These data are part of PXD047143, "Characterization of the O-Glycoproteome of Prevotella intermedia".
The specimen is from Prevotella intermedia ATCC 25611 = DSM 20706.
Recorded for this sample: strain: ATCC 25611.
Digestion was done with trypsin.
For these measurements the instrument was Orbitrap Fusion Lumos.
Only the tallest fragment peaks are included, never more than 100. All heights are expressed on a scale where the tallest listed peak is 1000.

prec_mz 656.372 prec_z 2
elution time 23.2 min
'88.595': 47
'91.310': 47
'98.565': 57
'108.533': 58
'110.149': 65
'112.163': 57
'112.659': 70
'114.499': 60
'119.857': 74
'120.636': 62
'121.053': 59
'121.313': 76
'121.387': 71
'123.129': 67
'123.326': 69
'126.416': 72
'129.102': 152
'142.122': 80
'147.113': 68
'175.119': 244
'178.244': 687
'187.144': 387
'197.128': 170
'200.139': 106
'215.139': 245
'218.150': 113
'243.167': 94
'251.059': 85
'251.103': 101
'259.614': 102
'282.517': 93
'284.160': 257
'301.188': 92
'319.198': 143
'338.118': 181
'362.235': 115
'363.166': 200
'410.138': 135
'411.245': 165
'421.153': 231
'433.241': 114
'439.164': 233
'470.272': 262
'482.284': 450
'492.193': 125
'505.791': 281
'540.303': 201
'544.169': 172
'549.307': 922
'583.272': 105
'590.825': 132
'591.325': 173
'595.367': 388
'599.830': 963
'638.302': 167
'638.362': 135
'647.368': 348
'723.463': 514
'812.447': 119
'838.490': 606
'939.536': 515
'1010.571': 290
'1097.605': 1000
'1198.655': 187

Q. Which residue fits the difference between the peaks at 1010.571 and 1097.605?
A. The residue mass of serine (S) is 87.032, which matches the gap of 87.034.

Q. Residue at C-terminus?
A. Arginine, symbol R.

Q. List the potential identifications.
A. ITSATDKLAHVR (very strong, 99%)

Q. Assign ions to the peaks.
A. 175.119 -> y1, 411.245 -> y3, 482.284 -> y4, 595.367 -> y5, 723.463 -> y6, 362.235 -> y6^2, 838.490 -> y7, 939.536 -> y8, 470.272 -> y8^2, 1010.571 -> y9, 505.791 -> y9^2, 1097.605 -> y10, 549.307 -> y10^2, 1198.655 -> y11, 599.830 -> y11^2, 215.139 -> b2, 540.303 -> y10-H2O^2, 590.825 -> y11-H2O^2, 197.128 -> b2-H2O, 284.160 -> b3-H2O, 812.447 -> b8-H2O, 187.144 -> a2, 647.368 -> parent-H2O^2, 591.325 -> y11-H2O^2+i